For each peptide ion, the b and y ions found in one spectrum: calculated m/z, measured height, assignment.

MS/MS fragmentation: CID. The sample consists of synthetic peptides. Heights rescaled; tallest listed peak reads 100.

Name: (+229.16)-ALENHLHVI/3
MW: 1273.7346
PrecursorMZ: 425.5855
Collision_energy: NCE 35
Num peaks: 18
132.10 3 y1
231.17 7 y2
301.21 2 b1
309.69 4 y5^2
366.71 16 y6^2
368.23 3 y3
397.72 10 b5^2
414.29 7 b2
454.26 9 b6^2
481.31 6 y4
522.79 100 b7^2
543.33 18 b3
572.33 67 b8^2
618.37 2 y5
657.38 5 b4
732.42 2 y6
794.44 1 b5
907.52 6 b6

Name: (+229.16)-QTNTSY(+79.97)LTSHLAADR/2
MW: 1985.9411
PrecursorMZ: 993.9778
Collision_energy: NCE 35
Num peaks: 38
290.15 4 y2
358.23 38 b1
361.18 22 y3
385.20 10 y7^2
432.22 47 y4
459.28 23 b2
492.27 8 y9^2
545.30 32 y5
573.32 40 b3
657.30 9 y11^2
674.37 40 b4
682.36 56 y6
707.82 26 y12^2
721.83 32 b10^2
761.40 55 b5
764.84 75 y13^2
769.40 57 y7
778.37 9 b11^2
813.89 32 b12^2
815.37 22 y14^2
849.41 18 b13^2
870.44 45 y8
906.92 58 b14^2
983.53 30 y9
1004.43 3 b6
1117.51 30 b7
1218.56 13 b8
1226.56 25 y10
1305.59 10 b9
1313.59 28 y11
1414.64 36 y12
1442.65 17 b10
1528.68 23 y13
1555.74 44 b11
1626.77 32 b12
1629.73 51 y14
1697.81 14 b13
1812.84 100 b14

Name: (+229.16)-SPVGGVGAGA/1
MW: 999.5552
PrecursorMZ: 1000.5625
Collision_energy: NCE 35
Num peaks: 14
317.20 13 b1
374.20 1 y5
414.26 1 b2
431.22 1 y6
488.25 5 y7
513.32 32 b3
570.34 23 b4
587.31 1 y8
627.37 57 b5
684.37 66 y9
726.43 92 b6
783.46 62 b7
854.49 100 b8
911.51 45 b9

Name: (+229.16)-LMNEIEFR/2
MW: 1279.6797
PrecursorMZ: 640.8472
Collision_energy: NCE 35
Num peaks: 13
322.19 78 y2
343.25 8 b1
451.23 2 y3
474.29 6 b2
564.31 24 y4
588.34 6 b3
693.36 2 y5
717.38 36 b4
807.40 6 y6
830.46 17 b5
938.44 17 y7
959.51 100 b6
1106.58 10 b7

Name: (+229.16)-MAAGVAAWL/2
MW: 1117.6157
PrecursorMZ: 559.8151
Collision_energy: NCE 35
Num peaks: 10
318.18 23 y2
361.21 4 b1
389.22 7 y3
432.25 5 b2
460.26 11 y4
503.28 32 b3
659.37 14 b5
730.41 11 b6
801.45 100 b7
987.53 2 b8

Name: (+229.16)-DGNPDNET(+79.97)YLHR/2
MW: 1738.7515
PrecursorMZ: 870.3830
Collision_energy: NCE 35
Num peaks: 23
312.18 10 y2
345.20 34 b1
402.22 3 b2
425.26 14 y3
516.26 26 b3
588.33 68 y4
613.31 2 b4
698.29 2 y11^2
728.34 100 b5
769.34 4 y5
783.33 5 b11^2
842.38 10 b6
898.38 2 y6
971.43 19 b7
1012.42 40 y7
1127.45 8 y8
1152.44 1 b8
1224.50 16 y9
1315.50 3 b9
1338.55 2 y10
1395.57 24 y11
1428.59 10 b10
1565.65 10 b11

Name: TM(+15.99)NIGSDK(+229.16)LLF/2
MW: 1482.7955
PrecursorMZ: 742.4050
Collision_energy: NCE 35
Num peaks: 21
249.09 5 b2
279.17 1 y2
363.13 7 b3
392.25 1 y3
476.22 15 b4
533.24 2 b5
546.78 4 b8^2
561.34 2 y8^2
603.32 32 b9^2
618.36 6 y9^2
620.27 3 b6
659.87 100 b10^2
691.88 4 y10^2
749.51 4 y4
864.54 4 y5
951.57 6 y6
1008.59 43 y7
1092.56 5 b8
1121.68 5 y8
1205.64 2 b9
1235.72 9 y9

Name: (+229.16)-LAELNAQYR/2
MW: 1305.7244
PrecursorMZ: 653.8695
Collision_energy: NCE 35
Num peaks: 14
338.18 6 y2
343.25 41 b1
414.29 31 b2
466.24 5 y3
537.28 14 y4
543.33 100 b3
656.42 9 b4
764.40 72 y6
770.46 46 b5
841.50 28 b6
893.45 33 y7
964.48 99 y8
969.56 57 b7
1132.62 23 b8

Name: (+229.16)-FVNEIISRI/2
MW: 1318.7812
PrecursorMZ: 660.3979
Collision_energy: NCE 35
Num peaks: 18
244.66 4 y4^2
288.20 2 y2
375.24 5 y3
377.24 29 b1
422.75 1 y7^2
472.28 2 y8^2
476.31 26 b2
488.32 16 y4
590.35 17 b3
594.85 100 b8^2
601.40 49 y5
719.39 66 b4
730.45 8 y6
832.48 59 b5
844.49 44 y7
943.56 29 y8
945.56 49 b6
1032.59 15 b7